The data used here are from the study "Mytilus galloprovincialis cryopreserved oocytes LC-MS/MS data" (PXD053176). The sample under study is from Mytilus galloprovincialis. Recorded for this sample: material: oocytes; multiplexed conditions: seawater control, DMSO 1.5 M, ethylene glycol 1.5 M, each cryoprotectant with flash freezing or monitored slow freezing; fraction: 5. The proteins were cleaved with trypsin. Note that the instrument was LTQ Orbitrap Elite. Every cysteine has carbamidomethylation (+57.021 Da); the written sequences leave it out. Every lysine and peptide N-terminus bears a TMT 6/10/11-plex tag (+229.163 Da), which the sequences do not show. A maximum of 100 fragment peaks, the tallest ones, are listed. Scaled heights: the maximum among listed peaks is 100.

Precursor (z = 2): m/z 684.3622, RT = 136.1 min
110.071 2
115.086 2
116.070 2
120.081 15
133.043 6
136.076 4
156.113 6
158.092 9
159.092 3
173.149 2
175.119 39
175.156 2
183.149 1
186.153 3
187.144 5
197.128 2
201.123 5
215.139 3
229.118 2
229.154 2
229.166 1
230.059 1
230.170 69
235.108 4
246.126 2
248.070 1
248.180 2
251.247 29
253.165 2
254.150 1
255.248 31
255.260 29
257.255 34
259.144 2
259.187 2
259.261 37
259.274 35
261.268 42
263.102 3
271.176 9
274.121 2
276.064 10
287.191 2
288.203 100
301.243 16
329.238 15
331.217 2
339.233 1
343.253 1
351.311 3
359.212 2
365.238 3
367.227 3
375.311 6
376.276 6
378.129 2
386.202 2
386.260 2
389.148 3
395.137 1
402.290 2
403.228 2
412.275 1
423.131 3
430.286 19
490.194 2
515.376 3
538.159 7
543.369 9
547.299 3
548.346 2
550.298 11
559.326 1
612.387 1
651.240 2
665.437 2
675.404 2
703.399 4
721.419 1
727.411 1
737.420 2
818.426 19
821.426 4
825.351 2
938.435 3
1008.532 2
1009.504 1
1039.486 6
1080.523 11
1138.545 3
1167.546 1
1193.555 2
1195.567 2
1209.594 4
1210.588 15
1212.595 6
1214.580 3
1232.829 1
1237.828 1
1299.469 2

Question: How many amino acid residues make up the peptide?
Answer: It has 9 residues.

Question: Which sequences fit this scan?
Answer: VTLCDFDIR
Match confidence: almost certain, 98%

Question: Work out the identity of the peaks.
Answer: [(120.08, "imm F"), (133.04, "imm C(cam)"), (158.09, "y1-NH3"), (175.12, "y1"), (230.17, "cleaved tag"), (271.18, "y2-NH3"), (288.20, "y2"), (301.24, "a1"), (329.24, "b1"), (378.13, "int DFD"), (386.20, "y3-NH3"), (389.15, "int LCD"), (402.29, "a2"), (403.23, "y3"), (412.28, "b2-H2O"), (423.13, "int CDF"), (430.29, "b2"), (490.19, "int TLCD"), (515.38, "a3"), (538.16, "int CDFD"), (543.37, "b3"), (550.30, "y4"), (675.40, "a4"), (703.40, "b4"), (818.43, "b5"), (825.35, "y6"), (938.44, "y7"), (1039.49, "y8"), (1080.52, "b7")]

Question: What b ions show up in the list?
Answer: b1, b2, b3, b4, b5 and b7.